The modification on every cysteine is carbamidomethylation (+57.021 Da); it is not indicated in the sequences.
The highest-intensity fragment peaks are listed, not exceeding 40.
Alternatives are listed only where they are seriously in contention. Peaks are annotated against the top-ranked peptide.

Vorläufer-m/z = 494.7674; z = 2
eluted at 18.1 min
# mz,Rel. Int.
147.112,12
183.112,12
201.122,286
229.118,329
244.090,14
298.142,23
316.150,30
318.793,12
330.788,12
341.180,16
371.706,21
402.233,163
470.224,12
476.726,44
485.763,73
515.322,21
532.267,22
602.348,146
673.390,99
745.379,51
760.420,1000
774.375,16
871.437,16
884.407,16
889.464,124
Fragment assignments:
m/z 760.42: y8
m/z 229.12: b2
m/z 201.12: a2
m/z 402.23: y4
m/z 602.35: y6
m/z 889.46: y9
m/z 673.39: y7
m/z 485.76: prec-H2O^2
m/z 316.15: b3
m/z 298.14: b3-H2O
m/z 371.71: y8-H2O^2
m/z 515.32: y5
m/z 871.44: y9-H2O
m/z 147.11: y1
Top hit: VESASIPSAK
Match confidence: near certain, 99%
Modified residues: none
Calculated monoisotopic mass: 987.5237 Da
Share of listed intensity explained: 91%
Bond coverage: 7 of 9
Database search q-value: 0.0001
From protein: Alanine--tRNA ligase (CEY00_Acc20442, A0A2R6Q9L5)
Location: 785-794
Organism: Actinidia chinensis
Residues the ladder does not order: P7-A9

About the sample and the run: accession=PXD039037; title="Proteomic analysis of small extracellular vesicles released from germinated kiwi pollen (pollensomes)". Taxonomy: Actinidia chinensis. Sample details: material: extracellular vesicles from pollen; treatment: germinated pollen; medium: germination medium (10% sucrose, boric acid, calcium nitrate). The peptides come from proteins digested with trypsin. Spectra from TripleTOF 6600.